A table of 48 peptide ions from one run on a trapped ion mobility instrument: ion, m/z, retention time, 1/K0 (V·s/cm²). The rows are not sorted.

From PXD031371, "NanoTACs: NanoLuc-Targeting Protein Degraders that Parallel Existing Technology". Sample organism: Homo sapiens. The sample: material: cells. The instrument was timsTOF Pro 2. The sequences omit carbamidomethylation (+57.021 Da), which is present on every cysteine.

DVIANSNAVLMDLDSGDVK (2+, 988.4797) RT 97.8 min; 1/K0 = 1.141
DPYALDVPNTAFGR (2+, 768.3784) RT 88.0 min; 1/K0 = 0.993
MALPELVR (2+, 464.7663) RT 76.0 min; 1/K0 = 0.793
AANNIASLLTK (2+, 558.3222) RT 71.1 min; 1/K0 = 0.852
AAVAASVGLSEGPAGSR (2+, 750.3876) RT 56.1 min; 1/K0 = 0.956
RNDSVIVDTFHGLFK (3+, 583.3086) RT 90.3 min; 1/K0 = 0.862
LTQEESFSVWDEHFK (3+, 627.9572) RT 82.6 min; 1/K0 = 0.888
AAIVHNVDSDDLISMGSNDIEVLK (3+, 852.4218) RT 95.5 min; 1/K0 = 0.999
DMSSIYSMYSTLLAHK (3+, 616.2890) RT 105.6 min; 1/K0 = 0.850
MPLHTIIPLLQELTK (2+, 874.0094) RT 106.9 min; 1/K0 = 1.070
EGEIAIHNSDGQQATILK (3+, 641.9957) RT 58.1 min; 1/K0 = 0.842
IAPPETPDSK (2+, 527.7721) RT 40.8 min; 1/K0 = 0.814
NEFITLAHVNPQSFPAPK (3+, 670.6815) RT 87.9 min; 1/K0 = 0.913
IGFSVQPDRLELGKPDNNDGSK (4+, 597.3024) RT 73.2 min; 1/K0 = 0.856
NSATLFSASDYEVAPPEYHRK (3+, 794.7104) RT 73.2 min; 1/K0 = 0.943
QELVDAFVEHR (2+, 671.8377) RT 67.2 min; 1/K0 = 0.957
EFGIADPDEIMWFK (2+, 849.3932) RT 108.2 min; 1/K0 = 1.067
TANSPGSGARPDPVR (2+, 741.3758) RT 17.1 min; 1/K0 = 0.967
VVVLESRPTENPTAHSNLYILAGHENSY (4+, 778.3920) RT 82.0 min; 1/K0 = 0.973
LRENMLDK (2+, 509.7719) RT 35.2 min; 1/K0 = 0.828
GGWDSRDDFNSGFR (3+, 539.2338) RT 63.8 min; 1/K0 = 0.756
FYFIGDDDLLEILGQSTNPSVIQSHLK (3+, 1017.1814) RT 113.9 min; 1/K0 = 1.062
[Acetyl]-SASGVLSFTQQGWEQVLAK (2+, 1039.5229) RT 112.0 min; 1/K0 = 1.264
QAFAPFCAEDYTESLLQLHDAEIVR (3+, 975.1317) RT 106.6 min; 1/K0 = 1.113
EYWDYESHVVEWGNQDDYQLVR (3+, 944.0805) RT 96.9 min; 1/K0 = 0.958
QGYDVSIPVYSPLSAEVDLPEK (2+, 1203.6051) RT 103.0 min; 1/K0 = 1.252
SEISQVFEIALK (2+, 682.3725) RT 99.8 min; 1/K0 = 0.942
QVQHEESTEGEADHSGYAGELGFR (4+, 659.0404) RT 56.6 min; 1/K0 = 0.892
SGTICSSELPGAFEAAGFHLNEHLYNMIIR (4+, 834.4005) RT 106.8 min; 1/K0 = 1.041
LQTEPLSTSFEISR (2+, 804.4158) RT 80.4 min; 1/K0 = 1.021
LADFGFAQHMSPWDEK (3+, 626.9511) RT 90.4 min; 1/K0 = 0.816
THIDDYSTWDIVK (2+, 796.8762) RT 77.5 min; 1/K0 = 1.007
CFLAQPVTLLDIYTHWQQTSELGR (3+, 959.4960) RT 112.3 min; 1/K0 = 0.999
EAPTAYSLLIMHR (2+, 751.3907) RT 81.3 min; 1/K0 = 1.029
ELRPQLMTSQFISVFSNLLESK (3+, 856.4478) RT 115.9 min; 1/K0 = 0.983
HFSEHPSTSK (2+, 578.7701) RT 11.1 min; 1/K0 = 0.850
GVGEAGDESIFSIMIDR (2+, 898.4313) RT 103.6 min; 1/K0 = 1.096
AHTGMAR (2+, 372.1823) RT 11.9 min; 1/K0 = 0.717
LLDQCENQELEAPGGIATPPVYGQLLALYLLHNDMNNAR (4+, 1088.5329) RT 113.7 min; 1/K0 = 1.231
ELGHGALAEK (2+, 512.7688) RT 17.1 min; 1/K0 = 0.839
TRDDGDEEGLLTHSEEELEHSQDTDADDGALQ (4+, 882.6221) RT 85.1 min; 1/K0 = 0.891
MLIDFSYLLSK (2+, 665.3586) RT 108.2 min; 1/K0 = 0.950
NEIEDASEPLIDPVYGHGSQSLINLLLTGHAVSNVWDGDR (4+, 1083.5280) RT 112.3 min; 1/K0 = 0.952
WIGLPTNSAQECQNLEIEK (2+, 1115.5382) RT 88.6 min; 1/K0 = 1.183
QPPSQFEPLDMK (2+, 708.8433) RT 71.0 min; 1/K0 = 0.947
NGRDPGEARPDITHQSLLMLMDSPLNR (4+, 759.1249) RT 92.8 min; 1/K0 = 0.911
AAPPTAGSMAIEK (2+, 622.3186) RT 47.8 min; 1/K0 = 0.876
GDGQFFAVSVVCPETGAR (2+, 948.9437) RT 90.1 min; 1/K0 = 1.099